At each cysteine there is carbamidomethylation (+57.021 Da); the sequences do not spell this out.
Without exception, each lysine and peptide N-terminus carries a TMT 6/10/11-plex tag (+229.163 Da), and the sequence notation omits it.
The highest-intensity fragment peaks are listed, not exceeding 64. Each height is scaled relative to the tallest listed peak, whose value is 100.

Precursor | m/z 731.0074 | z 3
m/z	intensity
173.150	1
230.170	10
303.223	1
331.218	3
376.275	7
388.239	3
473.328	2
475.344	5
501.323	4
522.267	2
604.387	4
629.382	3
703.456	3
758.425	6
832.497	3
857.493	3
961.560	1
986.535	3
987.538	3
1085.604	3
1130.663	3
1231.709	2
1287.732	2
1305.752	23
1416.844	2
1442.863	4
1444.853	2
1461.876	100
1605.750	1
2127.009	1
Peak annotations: y_4 522.267, b_11-CH4SO 1605.750, cleaved tag 230.170
Shortlist: {"M[Oxidation]QYDWSDRNLDYPSR": 0.60}
Measured neutral mass: 2190.000 Da

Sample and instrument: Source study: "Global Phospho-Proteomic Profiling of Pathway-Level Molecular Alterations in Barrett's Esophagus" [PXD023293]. Sample origin: Homo sapiens. Sample details: material: esophageal biopsy; multiplexed: Barrett's esophagus, paired adjacent normal and non-Barrett's control biopsies. Digestion enzyme: trypsin. The mass spectrometer used for acquisition was Q Exactive HF-X. Fragment peaks have been charge-reduced to 1+ wherever their charge could be determined.